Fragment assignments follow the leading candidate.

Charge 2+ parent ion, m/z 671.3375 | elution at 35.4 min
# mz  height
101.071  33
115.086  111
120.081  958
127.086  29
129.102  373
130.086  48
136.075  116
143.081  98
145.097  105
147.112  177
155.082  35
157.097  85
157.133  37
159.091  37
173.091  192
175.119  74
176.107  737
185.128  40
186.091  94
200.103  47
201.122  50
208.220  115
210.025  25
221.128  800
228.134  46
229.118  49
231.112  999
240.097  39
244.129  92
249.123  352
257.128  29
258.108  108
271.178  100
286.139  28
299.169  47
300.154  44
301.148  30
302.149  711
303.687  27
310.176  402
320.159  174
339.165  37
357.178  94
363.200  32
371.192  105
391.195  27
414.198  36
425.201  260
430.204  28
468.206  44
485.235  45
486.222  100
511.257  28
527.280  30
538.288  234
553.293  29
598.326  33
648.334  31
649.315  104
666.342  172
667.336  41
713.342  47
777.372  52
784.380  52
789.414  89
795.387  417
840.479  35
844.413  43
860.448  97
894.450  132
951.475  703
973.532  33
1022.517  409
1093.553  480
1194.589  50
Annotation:
231.112	b2-H2O
120.081	Imm-F
221.128	a2
302.149	b3-H2O
951.475	y8
1093.553	y10
795.387	y6
1022.517	y9
310.176	y2
129.102	y1-H2O
249.123	b2
425.201	y3
538.288	y4
173.091	int TA
147.112	y1
320.159	b3
666.342	y5
894.450	y7
136.075	Imm-Y
115.086	int AA-CO
258.108	int EQ
371.192	int EQI
145.097	int TA-CO
649.315	y5-NH3
143.081	int AA
357.178	int VEQ
244.129	int TAA
157.097	int GV
777.372	y6-H2O
1194.589	y11
201.122	int VE-CO
229.118	int VE
130.086	y1-NH3
200.103	int AAG
299.169	int AAGV
228.134	int AGV
240.097	int EQ-H2O
339.165	int VEQ-H2O
414.198	int GVEQ
155.082	int TA-H2O
101.071	Imm-Q
363.200	a4
648.334	y5-H2O
301.148	int TAAG
430.204	b5-H2O
286.139	int GVE
391.195	b4
ID: FTAAGVEQIDYK [almost certain, 99%]
Modifications: none | Molecular formula: C61H92N14O20 | Matched intensity: 82% | Bonds covered: 11 of 11 | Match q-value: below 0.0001

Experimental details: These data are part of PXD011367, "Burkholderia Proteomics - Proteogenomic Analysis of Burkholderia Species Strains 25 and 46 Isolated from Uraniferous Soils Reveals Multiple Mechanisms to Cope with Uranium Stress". The origin of the sample is Burkholderia sp. H5.7(2011). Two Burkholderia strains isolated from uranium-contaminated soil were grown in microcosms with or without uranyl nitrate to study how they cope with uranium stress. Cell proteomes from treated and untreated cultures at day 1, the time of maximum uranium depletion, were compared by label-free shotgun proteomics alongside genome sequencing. Sample conditions: strain: SRS-46; genome: SAMN08567954; material: cells; treatment: untreated (no uranium); dose: 0 µM uranium; time: 1 day; medium: 4 M medium with 0.04% yeast extract. Digestion of the proteins employed trypsin. Recorded on Q Exactive.